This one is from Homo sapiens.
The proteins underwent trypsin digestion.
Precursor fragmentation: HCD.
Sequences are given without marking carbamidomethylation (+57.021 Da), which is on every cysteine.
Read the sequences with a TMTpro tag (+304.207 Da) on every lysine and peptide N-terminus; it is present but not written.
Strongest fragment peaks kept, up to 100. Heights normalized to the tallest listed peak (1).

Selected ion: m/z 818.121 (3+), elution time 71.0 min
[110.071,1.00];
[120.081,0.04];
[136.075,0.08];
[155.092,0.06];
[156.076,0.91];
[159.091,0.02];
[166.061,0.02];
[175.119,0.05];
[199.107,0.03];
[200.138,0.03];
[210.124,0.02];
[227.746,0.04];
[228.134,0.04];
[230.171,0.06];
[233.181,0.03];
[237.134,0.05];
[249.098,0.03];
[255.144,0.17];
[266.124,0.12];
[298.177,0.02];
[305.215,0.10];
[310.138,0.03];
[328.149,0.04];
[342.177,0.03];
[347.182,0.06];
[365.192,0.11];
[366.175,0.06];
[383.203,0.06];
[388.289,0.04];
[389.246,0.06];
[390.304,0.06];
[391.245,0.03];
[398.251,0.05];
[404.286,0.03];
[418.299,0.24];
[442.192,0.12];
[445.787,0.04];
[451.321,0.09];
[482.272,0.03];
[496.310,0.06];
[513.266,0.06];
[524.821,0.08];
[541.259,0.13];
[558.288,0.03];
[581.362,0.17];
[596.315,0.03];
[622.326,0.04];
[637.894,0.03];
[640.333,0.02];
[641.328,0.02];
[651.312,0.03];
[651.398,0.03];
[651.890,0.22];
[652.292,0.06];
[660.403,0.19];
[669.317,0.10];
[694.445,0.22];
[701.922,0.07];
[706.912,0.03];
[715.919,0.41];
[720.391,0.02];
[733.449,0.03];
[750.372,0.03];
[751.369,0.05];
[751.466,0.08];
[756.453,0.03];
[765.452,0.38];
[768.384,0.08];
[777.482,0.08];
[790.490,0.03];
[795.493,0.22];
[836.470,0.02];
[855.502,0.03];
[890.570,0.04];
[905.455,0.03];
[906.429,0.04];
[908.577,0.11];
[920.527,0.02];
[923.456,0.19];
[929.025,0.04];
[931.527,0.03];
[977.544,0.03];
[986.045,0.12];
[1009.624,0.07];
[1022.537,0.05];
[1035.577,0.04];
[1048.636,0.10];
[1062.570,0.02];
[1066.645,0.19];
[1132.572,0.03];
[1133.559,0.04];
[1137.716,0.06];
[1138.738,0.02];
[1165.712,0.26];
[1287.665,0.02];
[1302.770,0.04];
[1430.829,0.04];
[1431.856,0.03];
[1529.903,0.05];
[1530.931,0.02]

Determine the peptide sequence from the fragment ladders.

Precursor (3+) at m/z 818.121: neutral mass 2451.341 Da.

In the y series, reading runs from the C-terminus and begins at water plus a proton (19.018):
y1 156.076: +137.058 = H
y2 255.144: +99.068 = V
y3 383.203: +128.059 = Q
y4 482.272: +99.069 = V
y5 596.315: +114.043 = N
y? 923.456: +327.141 = a stretch of undetermined residues
Remaining mass between the last y ion and MH+: 1528.89 = a stretch of undetermined residues

The b ions, taken from the N-terminus, build up from a proton (1.007):
b1 418.299: +417.292 = L/I with the terminal +304.21
b2 581.362: +163.063 = Y
b3 694.445: +113.083 = L/I
b4 795.493: +101.048 = T
b5 908.577: +113.084 = L/I
b6 1009.624: +101.047 = T
b7 1066.645: +57.021 = G
b8 1165.712: +99.067 = V
b9 1302.770: +137.058 = H
b10 1430.829: +128.059 = Q
b11 1529.903: +99.074 = V

Result: LYLTLTGVHQV[327.141]NVQVH, incomplete where a mass is shown. I and L are not distinguished.

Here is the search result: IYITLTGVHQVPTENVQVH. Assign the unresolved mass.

The gap of 327.141 is PTE, calculated 327.143.
Calculated mass 2451.345 Da; observed 2451.341 Da.

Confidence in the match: very strong, 99%
Labelled peaks: 156.08 [y(1)], 255.14 [y(2)], 383.20 [y(3)], 482.27 [y(4)], 596.32 [y(5)], 923.46 [y(8)], 418.30 [b(1)], 581.36 [b(2)], 694.45 [b(3)], 795.49 [b(4)], 908.58 [b(5)], 1009.62 [b(6)], 1066.65 [b(7)], 1165.71 [b(8)], 1302.77 [b(9)], 651.89 [b(9)(2+)], 1430.83 [b(10)], 715.92 [b(10)(2+)], 1529.90 [b(11)], 765.45 [b(11)(2+)], 929.03 [b(14)(2+)], 986.05 [b(15)(2+)], 1035.58 [b(16)(2+)], 237.13 [y(2)-H2O], 365.19 [y(3)-H2O], 366.18 [y(3)-NH3], 906.43 [y(8)-NH3], 1132.57 [y(10)-H2O], 1133.56 [y(10)-NH3], 777.48 [b(4)-H2O], 890.57 [b(5)-H2O], 1048.64 [b(7)-H2O], 706.91 [b(10)-H2O(2+)], 756.45 [b(11)-H2O(2+)], 855.50 [b(13)-H2O(2+)], 390.30 [a(1)], 1137.72 [a(8)], 199.11 [internal PT], 200.14 [internal QV-CO], 228.13 [internal QV], 266.12 [internal HQ], 298.18 [internal VPT], 310.14 [internal PTE-H2O], 328.15 [internal PTE], 342.18 [internal NVQ], 442.19 [internal PTEN], 541.26 [internal PTENV], 669.32 [internal PTENVQ], 110.07 [immonium H], 136.08 [immonium Y], 305.22 [tag ion]